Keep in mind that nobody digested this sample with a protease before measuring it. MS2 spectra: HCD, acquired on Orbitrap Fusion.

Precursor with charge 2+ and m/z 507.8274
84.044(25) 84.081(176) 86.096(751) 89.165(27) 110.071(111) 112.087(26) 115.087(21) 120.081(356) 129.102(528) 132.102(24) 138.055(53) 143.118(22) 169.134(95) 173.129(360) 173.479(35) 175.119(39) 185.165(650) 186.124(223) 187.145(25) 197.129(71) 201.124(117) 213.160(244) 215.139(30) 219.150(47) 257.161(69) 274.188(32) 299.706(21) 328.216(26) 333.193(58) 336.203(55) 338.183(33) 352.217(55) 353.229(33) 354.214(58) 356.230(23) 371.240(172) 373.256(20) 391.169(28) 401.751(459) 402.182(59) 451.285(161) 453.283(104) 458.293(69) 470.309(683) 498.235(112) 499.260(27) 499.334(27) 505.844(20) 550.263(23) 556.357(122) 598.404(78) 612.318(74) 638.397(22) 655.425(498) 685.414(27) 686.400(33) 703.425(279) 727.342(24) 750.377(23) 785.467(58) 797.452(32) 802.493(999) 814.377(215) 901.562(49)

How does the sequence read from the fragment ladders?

The precursor at m/z 507.8274 with charge 2+ has a neutral mass of 1013.640 Da.

Reading the y ions from the C-terminus, with water plus a proton (19.018) as the start:
y2 274.188: +255.170 = a gap consistent with R + V
y3 373.256: +99.068 = V
y4 470.309: +97.053 = P
y5 598.404: +128.095 = K
y6 655.425: +57.021 = G
y7 802.493: +147.068 = F
y8 901.562: +99.069 = V
From the final y ion to the full peptide (MH+): 113.09 = L/I

These steps get as far as LVFGKPV(255.170 Da), leaving the gaps open. L = Leu or Ile.

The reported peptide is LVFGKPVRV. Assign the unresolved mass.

- RV: calculated 255.170, observed 255.170
Total: 1013.639 Da calculated, 1013.640 Da from the precursor.

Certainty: 99%
Matched peaks: 84.081 (imm. K-NH3); 86.096 (imm. L/I); 112.087 (imm. R-NH3); 120.081 (imm. F); 169.134 (int PV-CO); 185.165 (a2); 186.124 (int GK); 197.129 (int PV); 213.160 (b2); 257.161 (y2-NH3); 274.188 (y2); 299.706 (y5²⁺); 328.216 (y6²⁺); 333.193 (int FGK); 353.229 (int PVR); 356.230 (y3-NH3); 371.240 (b7²⁺); 373.256 (y3); 401.751 (y7²⁺); 451.285 (y8²⁺); 453.283 (y4-NH3); 470.309 (y4); 598.404 (y5); 638.397 (y6-NH3); 655.425 (y6); 785.467 (y7-NH3); 802.493 (y7); 901.562 (y8)